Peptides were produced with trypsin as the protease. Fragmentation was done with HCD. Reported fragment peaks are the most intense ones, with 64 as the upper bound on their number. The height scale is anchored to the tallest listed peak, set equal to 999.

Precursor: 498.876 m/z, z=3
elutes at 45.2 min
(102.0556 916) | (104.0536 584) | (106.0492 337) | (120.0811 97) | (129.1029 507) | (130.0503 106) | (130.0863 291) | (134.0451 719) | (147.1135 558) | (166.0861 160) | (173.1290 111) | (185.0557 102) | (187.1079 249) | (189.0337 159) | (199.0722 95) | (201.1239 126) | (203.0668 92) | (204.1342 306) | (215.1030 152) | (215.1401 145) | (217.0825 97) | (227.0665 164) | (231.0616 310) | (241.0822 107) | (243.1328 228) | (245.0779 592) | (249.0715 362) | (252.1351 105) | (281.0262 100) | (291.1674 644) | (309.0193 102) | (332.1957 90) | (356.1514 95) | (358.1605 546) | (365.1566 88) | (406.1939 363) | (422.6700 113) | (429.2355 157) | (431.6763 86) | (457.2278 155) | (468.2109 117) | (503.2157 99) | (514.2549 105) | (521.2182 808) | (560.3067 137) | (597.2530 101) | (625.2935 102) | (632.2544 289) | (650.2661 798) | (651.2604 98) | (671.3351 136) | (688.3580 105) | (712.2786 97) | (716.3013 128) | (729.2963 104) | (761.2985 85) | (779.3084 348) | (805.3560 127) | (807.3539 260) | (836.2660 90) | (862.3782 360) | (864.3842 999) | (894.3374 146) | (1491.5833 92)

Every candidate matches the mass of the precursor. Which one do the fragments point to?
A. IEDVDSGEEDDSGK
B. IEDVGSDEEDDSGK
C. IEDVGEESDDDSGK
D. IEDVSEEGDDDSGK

IEDVGSDEEDDSGK, choice B.

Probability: 0.99
Fragment annotation: {"immonium E": 102.0556, "y1-H2O": 129.1029, "y1-NH3": 130.0863, "y1": 147.1135, "y2-NH3": 187.1079, "y2": 204.1342, "a2": 215.1401, "b2": 243.1328, "y3": 291.1674, "b3": 358.1605, "y4": 406.1939, "a4": 429.2355, "b4": 457.2278, "y5-H2O": 503.2157, "b5": 514.2549, "y5": 521.2182, "y6-H2O": 632.2544, "y6": 650.2661, "b7": 716.3013, "y7-H2O": 761.2985, "y7": 779.3084, "y8": 894.3374}